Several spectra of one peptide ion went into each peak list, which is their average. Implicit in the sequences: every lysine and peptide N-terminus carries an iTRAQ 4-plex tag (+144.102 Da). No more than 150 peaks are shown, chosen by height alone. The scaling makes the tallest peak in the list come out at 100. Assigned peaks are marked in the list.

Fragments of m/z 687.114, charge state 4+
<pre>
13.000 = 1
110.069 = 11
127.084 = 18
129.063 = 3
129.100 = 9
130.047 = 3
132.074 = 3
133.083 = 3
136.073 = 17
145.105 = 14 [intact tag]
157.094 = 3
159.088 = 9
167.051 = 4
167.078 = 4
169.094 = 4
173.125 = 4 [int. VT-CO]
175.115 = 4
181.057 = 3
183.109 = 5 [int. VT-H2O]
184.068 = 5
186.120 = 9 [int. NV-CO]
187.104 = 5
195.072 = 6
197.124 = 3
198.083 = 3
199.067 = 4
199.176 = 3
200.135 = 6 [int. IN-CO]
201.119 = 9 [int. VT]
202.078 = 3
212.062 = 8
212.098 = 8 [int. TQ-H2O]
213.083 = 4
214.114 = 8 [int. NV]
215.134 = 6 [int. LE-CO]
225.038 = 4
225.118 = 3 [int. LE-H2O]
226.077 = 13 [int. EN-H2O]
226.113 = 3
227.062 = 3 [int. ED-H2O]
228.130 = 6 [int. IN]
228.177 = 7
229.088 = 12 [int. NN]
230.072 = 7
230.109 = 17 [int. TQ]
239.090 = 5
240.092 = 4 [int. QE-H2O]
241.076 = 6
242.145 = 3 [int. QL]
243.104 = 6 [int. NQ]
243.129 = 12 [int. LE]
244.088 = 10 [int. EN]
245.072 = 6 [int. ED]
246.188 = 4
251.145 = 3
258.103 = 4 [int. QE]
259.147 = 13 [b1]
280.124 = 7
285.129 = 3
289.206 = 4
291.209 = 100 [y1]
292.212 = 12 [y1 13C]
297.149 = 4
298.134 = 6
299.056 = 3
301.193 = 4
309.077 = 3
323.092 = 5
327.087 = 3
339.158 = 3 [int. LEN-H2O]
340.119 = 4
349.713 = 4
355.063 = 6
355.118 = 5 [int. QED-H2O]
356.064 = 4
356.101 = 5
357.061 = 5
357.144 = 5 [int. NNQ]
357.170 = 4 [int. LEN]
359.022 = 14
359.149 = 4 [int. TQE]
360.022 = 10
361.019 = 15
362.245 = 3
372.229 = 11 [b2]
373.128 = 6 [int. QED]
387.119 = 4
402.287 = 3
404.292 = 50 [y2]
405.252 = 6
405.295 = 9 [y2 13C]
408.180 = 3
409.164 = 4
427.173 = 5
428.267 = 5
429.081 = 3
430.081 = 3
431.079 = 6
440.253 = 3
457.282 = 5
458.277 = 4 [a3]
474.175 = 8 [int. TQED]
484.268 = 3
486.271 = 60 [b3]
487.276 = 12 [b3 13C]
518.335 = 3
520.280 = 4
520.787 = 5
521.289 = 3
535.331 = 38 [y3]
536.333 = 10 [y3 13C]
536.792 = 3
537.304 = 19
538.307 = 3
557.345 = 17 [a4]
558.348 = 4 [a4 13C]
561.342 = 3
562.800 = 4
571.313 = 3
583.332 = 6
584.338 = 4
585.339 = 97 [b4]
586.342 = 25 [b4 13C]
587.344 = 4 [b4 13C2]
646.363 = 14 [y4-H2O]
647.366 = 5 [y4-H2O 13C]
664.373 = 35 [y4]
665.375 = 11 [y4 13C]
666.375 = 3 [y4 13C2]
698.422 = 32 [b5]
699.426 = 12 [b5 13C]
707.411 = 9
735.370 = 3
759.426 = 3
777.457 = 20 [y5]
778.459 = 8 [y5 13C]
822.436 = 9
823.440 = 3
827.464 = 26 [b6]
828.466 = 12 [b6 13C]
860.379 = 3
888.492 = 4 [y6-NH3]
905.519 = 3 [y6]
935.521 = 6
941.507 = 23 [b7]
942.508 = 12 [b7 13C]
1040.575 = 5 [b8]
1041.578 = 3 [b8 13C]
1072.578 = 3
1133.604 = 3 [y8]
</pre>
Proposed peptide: NINVLENVTQEDVNNQLEMLK
Chance of being right: 0.99
Modifications: only the fixed ones
Residues whose order the peaks leave open: T9-V13

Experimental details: Taxon: Plasmodium falciparum. Fragmentation was done with HCD.